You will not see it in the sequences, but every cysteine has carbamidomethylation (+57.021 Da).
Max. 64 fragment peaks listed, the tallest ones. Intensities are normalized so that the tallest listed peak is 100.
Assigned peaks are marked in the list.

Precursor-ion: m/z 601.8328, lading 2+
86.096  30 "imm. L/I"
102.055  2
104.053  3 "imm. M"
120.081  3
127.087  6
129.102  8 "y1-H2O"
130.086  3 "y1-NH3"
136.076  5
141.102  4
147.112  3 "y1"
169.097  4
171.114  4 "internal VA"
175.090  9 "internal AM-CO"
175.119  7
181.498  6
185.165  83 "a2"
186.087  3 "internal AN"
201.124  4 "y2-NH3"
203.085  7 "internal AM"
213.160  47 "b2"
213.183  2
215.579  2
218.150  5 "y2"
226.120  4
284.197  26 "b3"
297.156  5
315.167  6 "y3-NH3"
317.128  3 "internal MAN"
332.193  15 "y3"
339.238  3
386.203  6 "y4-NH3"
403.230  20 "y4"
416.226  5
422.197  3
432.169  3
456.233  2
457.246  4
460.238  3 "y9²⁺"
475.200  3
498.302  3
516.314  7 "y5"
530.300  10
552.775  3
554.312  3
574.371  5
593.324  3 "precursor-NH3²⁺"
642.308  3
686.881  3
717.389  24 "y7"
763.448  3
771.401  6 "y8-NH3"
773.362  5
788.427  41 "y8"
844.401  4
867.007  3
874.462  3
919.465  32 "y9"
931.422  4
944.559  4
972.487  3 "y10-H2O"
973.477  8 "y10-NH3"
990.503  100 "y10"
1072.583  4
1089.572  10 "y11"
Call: IVAMANSLANAK [near certain]
Mass error: +1.8 ppm
Matched intensity: 80%
Bond coverage: 10 of 11
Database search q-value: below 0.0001
From protein: Activating signal cointegrator 1 complex subunit 3 family 1 ASCC3L1, putative (TGME49_223390, S8G5E6)
Residues: 1543-1554

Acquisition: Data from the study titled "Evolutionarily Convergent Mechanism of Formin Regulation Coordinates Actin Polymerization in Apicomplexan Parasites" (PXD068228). This sample is of Toxoplasma gondii ME49 origin. Recorded for this sample: strain: ME49; extract: in-gel tryptic digest. The proteins underwent trypsin digestion. Instrument = Orbitrap Eclipse.